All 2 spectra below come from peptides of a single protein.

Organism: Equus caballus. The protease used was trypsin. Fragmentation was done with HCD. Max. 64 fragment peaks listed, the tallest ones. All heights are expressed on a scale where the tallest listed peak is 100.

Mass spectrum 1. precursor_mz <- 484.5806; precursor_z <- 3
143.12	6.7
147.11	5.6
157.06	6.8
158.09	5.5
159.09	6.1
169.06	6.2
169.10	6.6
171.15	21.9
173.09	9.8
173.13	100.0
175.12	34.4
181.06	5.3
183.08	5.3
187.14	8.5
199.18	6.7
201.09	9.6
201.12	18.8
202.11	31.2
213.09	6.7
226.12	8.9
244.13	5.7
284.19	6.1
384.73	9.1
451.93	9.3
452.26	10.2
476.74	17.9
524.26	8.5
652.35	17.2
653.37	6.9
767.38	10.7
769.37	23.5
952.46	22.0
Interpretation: TVEAVGQDKWYR [very strong, 99%]
Fragment assignments:
143.12	6.7 <?>
147.11	5.6 <?>
157.06	6.8 <?>
158.09	5.5 <y1-17>
159.09	6.1 <imm W>
169.06	6.2 <?>
169.10	6.6 <?>
171.15	21.9 <?>
173.09	9.8 <internal-EA-28>
173.13	100.0 <a2>
175.12	34.4 <y1>
181.06	5.3 <?>
183.08	5.3 <internal-EA-18>
187.14	8.5 <?>
199.18	6.7 <?>
201.09	9.6 <internal-EA>
201.12	18.8 <b2>
202.11	31.2 <?>
213.09	6.7 <?>
226.12	8.9 <?>
244.13	5.7 <internal-DK>
284.19	6.1 <?>
384.73	9.1 <?>
451.93	9.3 <?>
452.26	10.2 <?>
476.74	17.9 <y7^2+>
524.26	8.5 <y3>
652.35	17.2 <y4>
653.37	6.9 <?>
767.38	10.7 <y5>
769.37	23.5 <?>
952.46	22.0 <y7>

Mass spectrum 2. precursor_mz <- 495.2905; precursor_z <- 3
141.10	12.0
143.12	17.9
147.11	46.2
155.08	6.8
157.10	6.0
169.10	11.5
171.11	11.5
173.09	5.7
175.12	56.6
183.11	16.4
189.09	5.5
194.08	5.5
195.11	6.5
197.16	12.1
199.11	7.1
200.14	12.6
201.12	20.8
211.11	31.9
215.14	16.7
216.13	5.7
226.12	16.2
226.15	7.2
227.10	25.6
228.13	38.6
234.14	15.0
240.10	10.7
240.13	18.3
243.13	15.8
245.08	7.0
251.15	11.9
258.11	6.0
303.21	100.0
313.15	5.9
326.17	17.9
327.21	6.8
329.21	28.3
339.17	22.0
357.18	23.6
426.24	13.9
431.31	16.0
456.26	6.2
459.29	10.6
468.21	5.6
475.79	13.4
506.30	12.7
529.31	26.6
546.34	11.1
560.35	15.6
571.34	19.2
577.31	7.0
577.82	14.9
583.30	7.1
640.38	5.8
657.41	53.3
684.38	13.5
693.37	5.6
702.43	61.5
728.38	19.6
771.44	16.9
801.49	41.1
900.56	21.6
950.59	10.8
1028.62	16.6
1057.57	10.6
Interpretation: VQEVQVVGVKDKR [very strong, 99%]
Fragment assignments:
141.10	12.0 <?>
143.12	17.9 <?>
147.11	46.2 <?>
155.08	6.8 <?>
157.10	6.0 <internal-VG>
169.10	11.5 <?>
171.11	11.5 <?>
173.09	5.7 <?>
175.12	56.6 <y1>
183.11	16.4 <?>
189.09	5.5 <?>
194.08	5.5 <?>
195.11	6.5 <?>
197.16	12.1 <?>
199.11	7.1 <?>
200.14	12.6 <a2>
201.12	20.8 <?>
211.11	31.9 <b2-17>
215.14	16.7 <?>
216.13	5.7 <?>
226.12	16.2 <?>
226.15	7.2 <?>
227.10	25.6 <?>
228.13	38.6 <b2>
234.14	15.0 <?>
240.10	10.7 <internal-QE-18>
240.13	18.3 <?>
243.13	15.8 <?>
245.08	7.0 <?>
251.15	11.9 <?>
258.11	6.0 <internal-QE>
303.21	100.0 <y2>
313.15	5.9 <?>
326.17	17.9 <?>
327.21	6.8 <?>
329.21	28.3 <?>
339.17	22.0 <b3-18>
357.18	23.6 <b3>
426.24	13.9 <?>
431.31	16.0 <?>
456.26	6.2 <?>
459.29	10.6 <?>
468.21	5.6 <?>
475.79	13.4 <?>
506.30	12.7 <y9-17^2+>
529.31	26.6 <y4-17>
546.34	11.1 <y4>
560.35	15.6 <?>
571.34	19.2 <?>
577.31	7.0 <?>
577.82	14.9 <?>
583.30	7.1 <?>
640.38	5.8 <?>
657.41	53.3 <?>
684.38	13.5 <y12-17^2+>
693.37	5.6 <?>
702.43	61.5 <y6>
728.38	19.6 <?>
771.44	16.9 <?>
801.49	41.1 <y7>
900.56	21.6 <y8>
950.59	10.8 <?>
1028.62	16.6 <y9>
1057.57	10.6 <?>

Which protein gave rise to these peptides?
Medium-chain acyl-CoA ligase ACSF2, mitochondrial (ACSF2, A0A3Q2KMW6).

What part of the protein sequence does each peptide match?
TVEAVGQDKWYR (503-514), VQEVQVVGVKDKR (559-571).

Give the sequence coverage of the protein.
25 of 639 residues (4%).